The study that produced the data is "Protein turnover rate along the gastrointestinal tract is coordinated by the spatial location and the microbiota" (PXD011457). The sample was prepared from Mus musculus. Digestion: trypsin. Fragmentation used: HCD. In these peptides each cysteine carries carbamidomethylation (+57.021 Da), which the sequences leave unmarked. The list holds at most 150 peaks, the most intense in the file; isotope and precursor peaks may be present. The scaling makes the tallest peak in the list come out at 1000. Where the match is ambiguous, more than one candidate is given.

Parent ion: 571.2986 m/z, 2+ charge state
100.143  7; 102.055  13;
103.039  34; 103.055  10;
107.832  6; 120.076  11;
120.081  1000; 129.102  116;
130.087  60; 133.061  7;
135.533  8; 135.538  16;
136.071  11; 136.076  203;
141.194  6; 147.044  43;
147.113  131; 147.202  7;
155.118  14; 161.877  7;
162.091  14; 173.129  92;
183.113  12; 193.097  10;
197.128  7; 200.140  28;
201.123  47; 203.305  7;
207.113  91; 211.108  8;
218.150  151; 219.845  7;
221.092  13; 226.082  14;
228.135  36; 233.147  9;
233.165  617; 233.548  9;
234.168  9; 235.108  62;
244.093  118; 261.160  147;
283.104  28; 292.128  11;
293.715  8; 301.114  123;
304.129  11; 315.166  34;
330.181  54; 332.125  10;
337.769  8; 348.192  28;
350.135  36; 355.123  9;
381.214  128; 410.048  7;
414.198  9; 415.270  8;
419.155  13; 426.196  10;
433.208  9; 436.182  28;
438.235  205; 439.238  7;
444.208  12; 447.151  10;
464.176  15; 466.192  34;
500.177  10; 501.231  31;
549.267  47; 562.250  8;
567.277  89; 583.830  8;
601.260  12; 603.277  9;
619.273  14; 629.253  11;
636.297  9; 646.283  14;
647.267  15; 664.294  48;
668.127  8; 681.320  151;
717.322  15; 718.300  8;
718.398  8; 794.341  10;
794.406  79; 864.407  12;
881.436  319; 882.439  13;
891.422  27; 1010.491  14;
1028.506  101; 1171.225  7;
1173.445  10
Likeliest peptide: IFSLNEGYAK
Est. probability: 99%
Mods: none
Monoisotopic mass: 1140.5815 Da
Mass error: +1.0 ppm
Bonds covered: 9 of 9
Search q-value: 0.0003
Taxon: Mus musculus
Fragment matches:
imm. E: 102.055
imm. F: 120.081
y1-H2O: 129.102
y1-NH3: 130.087
imm. Y: 136.076
y1: 147.113
internal GY-CO: 193.097
y2-H2O: 200.140
y2-NH3: 201.123
internal FS-CO: 207.113
y2: 218.150
internal GY: 221.092
internal NE-H2O: 226.082
internal LN: 228.135
a2: 233.165
a2 iso1: 234.168
internal FS: 235.108
internal NE: 244.093
b2: 261.160
internal NEG-H2O: 283.104
internal GYA: 292.128
internal NEG: 301.114
internal SLN: 315.166
b3-H2O: 330.181
internal EGY-H2O: 332.125
b3: 348.192
internal EGY: 350.135
y3: 381.214
internal LNEG: 414.198
y4: 438.235
y4 iso1: 439.238
internal SLNE: 444.208
internal NEGY: 464.176
y5-H2O: 549.267
y5: 567.277
y6-NH3: 664.294
y6: 681.320
y7: 794.406
y8-NH3: 864.407
y8: 881.436
y8 iso1: 882.439
y9-H2O: 1010.491
y9: 1028.506